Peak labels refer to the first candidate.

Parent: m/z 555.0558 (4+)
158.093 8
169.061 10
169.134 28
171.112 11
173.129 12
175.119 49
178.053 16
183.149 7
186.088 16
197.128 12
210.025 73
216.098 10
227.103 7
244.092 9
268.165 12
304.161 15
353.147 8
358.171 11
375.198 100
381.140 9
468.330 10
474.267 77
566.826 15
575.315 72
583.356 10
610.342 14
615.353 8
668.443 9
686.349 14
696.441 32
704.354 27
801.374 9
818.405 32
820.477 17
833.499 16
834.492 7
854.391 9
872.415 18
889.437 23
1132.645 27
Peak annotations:
  158.09 y1-NH3
  169.13 int. PV-CO
  171.11 int. GL
  175.12 y1
  186.09 int. AN
  197.13 int. PV
  216.10 int. NE-CO
  227.10 int. EP
  244.09 int. NE
  268.17 int. PVA
  304.16 y2
  358.17 y3-NH3
  375.20 y3
  474.27 y4
  566.83 b10++
  575.32 y5
  583.36 b5
  615.35 b11++
  668.44 a6
  686.35 y6-H2O
  696.44 b6
  704.35 y6
  801.37 y7-NH3
  818.41 y7
  833.50 b7
  872.42 y8-NH3
  889.44 y8
  1132.65 b10
Sequence: RELALLHGLEPVANETVAER (0.99)
Formula: C96H161N29O31; Theoretical neutral mass: 2216.1913 Da; Error: +1.2 ppm; From protein: Uncharacterized protein (LtaPh_2719700, A0A640KKQ5); Location: 591-610; Observed mass: 2216.194 Da; Order not fixed by the main ion series: R1-L5, G8-E10

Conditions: The study covers Leishmania tarentolae and Trypanosoma cruzi cruzi. Digestion of the proteins employed trypsin. Data were collected on Q Exactive.